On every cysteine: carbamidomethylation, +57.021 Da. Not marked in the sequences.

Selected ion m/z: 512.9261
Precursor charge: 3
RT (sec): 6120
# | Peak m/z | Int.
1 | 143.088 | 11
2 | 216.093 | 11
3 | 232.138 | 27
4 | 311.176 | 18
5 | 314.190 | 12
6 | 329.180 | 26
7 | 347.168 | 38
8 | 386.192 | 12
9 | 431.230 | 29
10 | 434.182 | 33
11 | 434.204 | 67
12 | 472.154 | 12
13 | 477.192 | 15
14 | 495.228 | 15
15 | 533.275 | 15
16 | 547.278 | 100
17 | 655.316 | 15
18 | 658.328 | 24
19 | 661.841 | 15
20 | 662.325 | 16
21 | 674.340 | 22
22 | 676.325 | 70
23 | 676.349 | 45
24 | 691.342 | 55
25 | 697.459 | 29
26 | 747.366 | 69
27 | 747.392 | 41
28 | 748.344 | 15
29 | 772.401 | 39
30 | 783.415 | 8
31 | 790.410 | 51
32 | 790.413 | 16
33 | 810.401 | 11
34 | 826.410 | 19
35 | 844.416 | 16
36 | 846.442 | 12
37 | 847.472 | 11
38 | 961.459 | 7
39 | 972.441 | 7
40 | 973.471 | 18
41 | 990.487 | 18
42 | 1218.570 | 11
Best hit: NTIFTNVAELSDGR (almost certain, 99%)
Theoretical neutral mass: 1535.7580 Da | Error: -1.0 ppm | Bond coverage: 8 of 13 | Measured neutral mass: 1535.756 Da | Stretches of unproven order: N1-I3, F4-N6, G13-R14
Fragment ions:
| m/z | ion |
|---|---|
| 232.138 | y2 |
| 311.176 | b3-18 |
| 329.180 | b3 |
| 347.168 | y3 |
| 434.204 | y4 |
| 547.278 | y5 |
| 658.328 | y6-18 |
| 676.325 | y6 |
| 691.342 | b6 |
| 747.366 | y7 |
| 772.401 | b7-18 |
| 790.410 | b7 |
| 844.416 | b8-17 |
| 846.442 | y8 |
| 973.471 | b9-17 |
| 990.487 | b9 |

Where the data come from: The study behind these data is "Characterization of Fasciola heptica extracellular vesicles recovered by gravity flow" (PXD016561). Organism: Fasciola hepatica. Extracellular vesicles from 5 h adult worm excretory-secretory culture, concentrated by gravity flow dialysis (1000 kDa) and 0.2 µm filtered; in-solution trypsin digestion, C18 stage tip, nanoLC-ESI-MS/MS on Orbitrap Fusion, Mascot/Scaffold search. Recorded for this sample: material: extracellular vesicles from excretory-secretory products; time: adult stage, 5 h culture; extract: gravity flow dialysis isolation. Digested with trypsin.